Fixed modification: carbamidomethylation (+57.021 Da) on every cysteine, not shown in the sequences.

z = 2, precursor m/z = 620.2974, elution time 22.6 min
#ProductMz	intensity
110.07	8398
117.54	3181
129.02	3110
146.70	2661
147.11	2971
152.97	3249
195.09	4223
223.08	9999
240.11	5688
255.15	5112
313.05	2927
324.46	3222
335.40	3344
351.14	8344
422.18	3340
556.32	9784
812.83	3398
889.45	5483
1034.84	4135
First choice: (fo)-GHQAFDVGQPR
Estimated probability: 0.35
Not ruled out: none
Explained peaks: 110.07 (immonium H), 195.09 (a2), 223.08 (b2), 255.15 (y2-NH3), 351.14 (b3), 422.18 (b4), 556.32 (y5), 889.45 (y8)

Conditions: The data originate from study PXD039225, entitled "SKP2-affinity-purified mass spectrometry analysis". The sample was prepared from Homo sapiens. Experimental condition: strain: HEK293T; material: immunoprecipitate from cells. Digestion of the proteins employed trypsin. How were the spectra acquired? On Q Exactive HF, using HCD.